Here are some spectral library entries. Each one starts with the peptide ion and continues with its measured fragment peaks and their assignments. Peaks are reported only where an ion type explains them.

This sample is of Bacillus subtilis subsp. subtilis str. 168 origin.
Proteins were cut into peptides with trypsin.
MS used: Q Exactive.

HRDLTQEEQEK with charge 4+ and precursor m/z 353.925
101.071	48	immonium Q
102.055	73	immonium E
110.072	53	immonium H
129.102	73	y1-H2O
130.086	53	y1-NH3
147.113	67	y1
205.101	40	b3++
212.102	15	internal TQ-H2O
230.115	5	internal TQ
258.145	35	y2-H2O
261.642	11	b4++
276.156	23	y2
294.167	7	b2
386.204	21	y3-H2O
387.187	64	y3-NH3
404.213	9	y3
409.194	55	b3
440.714	8	b7++
494.282	6	a4
504.268	7	b4-H2O
505.249	5	b4-NH3
515.245	14	y4-H2O
522.281	16	b4
533.257	8	y4
605.315	100	b5-H2O
623.324	29	b5
751.382	24	b6
How sure: 0.99

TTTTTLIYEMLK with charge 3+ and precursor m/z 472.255
129.103	26	y1-H2O
130.086	56	y1-NH3
136.076	100	immonium Y
147.113	38	y1
175.107	13	a2
185.092	34	b2-H2O
203.103	19	b2
215.139	11	internal TL
233.095	4	internal EM-CO
242.185	5	y2-H2O
249.160	12	internal IY-CO
260.197	34	y2
261.093	9	internal EM
265.118	14	internal YE-CO
277.155	5	internal IY
286.139	27	b3-H2O
293.113	66	internal YE
387.187	11	b4-H2O
391.239	33	y3
406.197	12	internal IYE
424.153	21	internal YEM
488.234	13	b5-H2O
502.270	13	y4-H2O
520.278	22	y4
683.343	68	y5
796.422	35	y6
How sure: 0.99